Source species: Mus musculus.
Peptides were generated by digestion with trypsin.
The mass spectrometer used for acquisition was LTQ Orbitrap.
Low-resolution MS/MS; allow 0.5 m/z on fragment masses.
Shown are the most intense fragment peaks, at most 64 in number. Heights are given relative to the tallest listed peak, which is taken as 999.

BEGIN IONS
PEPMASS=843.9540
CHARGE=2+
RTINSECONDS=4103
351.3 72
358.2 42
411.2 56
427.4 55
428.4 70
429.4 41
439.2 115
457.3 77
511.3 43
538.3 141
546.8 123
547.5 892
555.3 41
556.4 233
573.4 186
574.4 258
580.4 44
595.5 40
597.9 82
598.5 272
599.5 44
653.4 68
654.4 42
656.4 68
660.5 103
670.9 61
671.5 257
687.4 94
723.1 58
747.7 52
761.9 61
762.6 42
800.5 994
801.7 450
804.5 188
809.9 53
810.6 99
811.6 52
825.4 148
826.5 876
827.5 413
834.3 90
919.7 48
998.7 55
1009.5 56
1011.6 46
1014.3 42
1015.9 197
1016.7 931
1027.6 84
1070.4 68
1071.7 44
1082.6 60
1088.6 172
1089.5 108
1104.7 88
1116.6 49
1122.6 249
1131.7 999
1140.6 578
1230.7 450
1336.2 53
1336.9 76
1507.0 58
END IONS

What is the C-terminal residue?
R, arginine.

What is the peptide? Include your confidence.
ELDVVDPDGSIPVGLR(+6)
Est. probability: 0.99

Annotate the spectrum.
y3 351.3; y5 547.5; y6 660.5; y7 747.7; y8 804.5; y9 919.7; y10 1016.7; y11 1131.7; y12 1230.7; y14++ 723.1; b3 358.2; b4 457.3; b5 556.4; b6 671.5; b10 1027.6; b11 1140.6; y10-H2O 998.7; b4-H2O 439.2; b5-H2O 538.3; b6-H2O 653.4; b10-H2O 1009.5; b11-H2O 1122.6

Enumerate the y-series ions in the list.
y3, y5, y6, y7, y8, y9, y10, y11, y12 and y14.

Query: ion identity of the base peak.
m/z 1131.7 represents y11, namely the last 11 residues (DPDGSIPVGLR), charge 1+.